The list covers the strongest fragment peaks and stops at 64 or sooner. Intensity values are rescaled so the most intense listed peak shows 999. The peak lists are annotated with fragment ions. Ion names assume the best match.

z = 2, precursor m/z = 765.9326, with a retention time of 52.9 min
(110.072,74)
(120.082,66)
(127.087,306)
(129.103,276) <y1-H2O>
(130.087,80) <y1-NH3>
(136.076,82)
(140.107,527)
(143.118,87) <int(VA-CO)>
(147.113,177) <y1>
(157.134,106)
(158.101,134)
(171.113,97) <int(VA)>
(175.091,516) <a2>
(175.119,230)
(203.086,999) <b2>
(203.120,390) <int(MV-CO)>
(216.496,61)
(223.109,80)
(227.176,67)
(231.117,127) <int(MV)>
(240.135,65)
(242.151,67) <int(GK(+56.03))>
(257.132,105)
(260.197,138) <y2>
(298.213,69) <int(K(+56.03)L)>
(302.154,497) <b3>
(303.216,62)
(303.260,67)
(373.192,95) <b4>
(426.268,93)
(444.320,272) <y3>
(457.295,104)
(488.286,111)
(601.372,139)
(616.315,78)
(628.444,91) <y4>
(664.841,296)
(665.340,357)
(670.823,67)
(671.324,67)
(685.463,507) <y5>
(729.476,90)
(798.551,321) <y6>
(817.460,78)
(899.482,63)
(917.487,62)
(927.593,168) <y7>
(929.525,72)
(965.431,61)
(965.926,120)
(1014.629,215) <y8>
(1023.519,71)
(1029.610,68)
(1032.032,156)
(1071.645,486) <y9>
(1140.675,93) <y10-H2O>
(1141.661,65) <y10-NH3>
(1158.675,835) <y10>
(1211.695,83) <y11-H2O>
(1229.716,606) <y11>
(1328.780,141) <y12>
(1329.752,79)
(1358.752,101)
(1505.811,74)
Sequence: AMVASGSELGK(+56.03)K(+56.03)LK [90%]
PTMs: propionylation on K11 and propionylation on K12; Elemental formula: C67H119N17O21S; Theoretical neutral mass: 1529.8487 Da; Explained intensity: 63%; Backbone bonds with an ion: 12 of 13; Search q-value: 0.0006; Protein match: Adenylate kinase 2, mitochondrial (AK2, P54819); Protein positions: 52-65; Organism: Homo sapiens; Residues the ladder does not order: A1-M2

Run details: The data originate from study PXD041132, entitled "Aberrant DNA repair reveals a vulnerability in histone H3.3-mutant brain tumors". Sample: Homo sapiens. Conditions of this sample: strain: U2OS; material: cells (histone gel bands from total extract). The peptides result from digestion with trypsin. Fragmentation: HCD; instrument: Q Exactive HF.